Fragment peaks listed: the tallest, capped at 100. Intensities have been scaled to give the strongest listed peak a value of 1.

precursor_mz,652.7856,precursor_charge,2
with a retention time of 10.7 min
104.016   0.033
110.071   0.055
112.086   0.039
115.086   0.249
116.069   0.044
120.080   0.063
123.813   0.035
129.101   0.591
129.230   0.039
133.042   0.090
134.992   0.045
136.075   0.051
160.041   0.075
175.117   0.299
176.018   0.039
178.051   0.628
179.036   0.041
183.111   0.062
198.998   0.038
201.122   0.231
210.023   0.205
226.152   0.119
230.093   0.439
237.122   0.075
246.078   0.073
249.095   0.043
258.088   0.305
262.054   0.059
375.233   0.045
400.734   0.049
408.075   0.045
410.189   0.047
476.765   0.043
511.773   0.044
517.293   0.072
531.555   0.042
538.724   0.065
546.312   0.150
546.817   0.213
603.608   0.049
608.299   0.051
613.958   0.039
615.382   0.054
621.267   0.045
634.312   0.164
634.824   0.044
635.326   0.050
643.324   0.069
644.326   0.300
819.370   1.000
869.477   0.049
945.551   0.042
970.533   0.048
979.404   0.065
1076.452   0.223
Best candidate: EVPC(cam)PTC(cam)QGTR (confident)
Error: -6.3 ppm
Explained intensity: 29%
Bonds covered: 5 of 10
Protein: UvrABC system protein A (uvrA, Q9Z507)
Residues: 408-418
Stretches of unproven order: E1-V2, P5-T6, C7-T10
Peaks accounted for: {"immonium R-NH3": 112.09, "immonium C(cam)": 133.04, "y1": 175.12, "a2": 201.12, "y7^2+": 410.19, "y9^2+": 538.72, "y5": 621.27, "y7": 819.37, "y8": 979.40, "y9": 1076.45}

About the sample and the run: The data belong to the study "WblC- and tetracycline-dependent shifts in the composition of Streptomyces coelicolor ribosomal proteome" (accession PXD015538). The sample was prepared from Streptomyces coelicolor A3(2). Sample conditions: strain: A3(2); material: 70S ribosome fraction; genotype: wild type; treatment: untreated. Digestion of the proteins employed trypsin. Recorded with HCD fragmentation (instrument: Q Exactive).